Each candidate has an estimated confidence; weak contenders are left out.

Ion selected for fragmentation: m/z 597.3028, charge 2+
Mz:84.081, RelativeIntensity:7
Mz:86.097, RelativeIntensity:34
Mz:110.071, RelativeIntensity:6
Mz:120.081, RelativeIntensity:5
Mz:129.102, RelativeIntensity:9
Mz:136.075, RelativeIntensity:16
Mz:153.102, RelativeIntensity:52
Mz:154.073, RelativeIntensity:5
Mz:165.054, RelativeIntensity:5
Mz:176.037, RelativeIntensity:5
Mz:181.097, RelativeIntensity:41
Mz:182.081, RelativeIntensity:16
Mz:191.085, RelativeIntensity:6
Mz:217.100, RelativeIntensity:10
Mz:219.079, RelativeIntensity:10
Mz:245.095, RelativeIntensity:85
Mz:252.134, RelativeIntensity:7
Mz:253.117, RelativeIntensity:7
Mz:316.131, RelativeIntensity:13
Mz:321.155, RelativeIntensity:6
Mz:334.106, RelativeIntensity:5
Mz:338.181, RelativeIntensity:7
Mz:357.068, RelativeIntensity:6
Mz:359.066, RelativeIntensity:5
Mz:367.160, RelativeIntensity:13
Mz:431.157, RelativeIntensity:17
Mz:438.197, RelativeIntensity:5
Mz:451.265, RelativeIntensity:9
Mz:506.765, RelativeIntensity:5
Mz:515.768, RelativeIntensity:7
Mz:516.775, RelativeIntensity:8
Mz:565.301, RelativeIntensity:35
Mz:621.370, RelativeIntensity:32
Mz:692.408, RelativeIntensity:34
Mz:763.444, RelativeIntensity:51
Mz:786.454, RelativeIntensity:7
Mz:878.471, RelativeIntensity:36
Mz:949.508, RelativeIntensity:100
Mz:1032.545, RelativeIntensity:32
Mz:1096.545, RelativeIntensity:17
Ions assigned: y1 = 182.08, y2 = 338.18, y3 = 451.27, y5 = 621.37, y6 = 692.41, y7 = 763.44, y8 = 878.47, y9 = 949.51, y10 = 1096.55, b2 = 245.10, b3 = 316.13, b4 = 431.16, b10++ = 506.77, y2-NH3 = 321.16, y10-CH4SO = 1032.55, b2-CH4SO = 181.10, b3-CH4SO = 252.13, b4-CH4SO = 367.16, b5-CH4SO = 438.20, a2 = 217.10, precursor-CH4SO++ = 565.30, int(M[Oxidation]A-CO) = 191.09, int(M[Oxidation]A) = 219.08, int(M[Oxidation]AD) = 334.11, imm L/I = 86.10, imm Y = 136.08
Candidates:
1. PM[Oxidation]ADAAGIIRY (0.99)
Formula: C52H84N14O16S
Calculated monoisotopic mass: 1192.5910 Da
Precursor mass error: +0.0 ppm
Cleavages seen: 9 of 10
Species: Homo sapiens
Precursor neutral mass: 1192.591 Da
Order not shown by the fragments: G7-I8

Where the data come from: Sample organism: Homo sapiens. Tissue pulverised and lysed; HLA class I complexes immunopurified with W6/32 antibody on Protein G; peptides eluted in 10% acetic acid; offline RP-HPLC into 11 pooled fractions; nano LC-MS/MS on Q Exactive, label-free. Sample conditions: material: kidney tumour tissue; clinical group: renal cell carcinoma; extract: HLA class I immunopeptides (W6/32 immunoprecipitation); fraction: 4. Keep in mind that nobody digested this sample with a protease before measuring it. The data come from Q Exactive HF.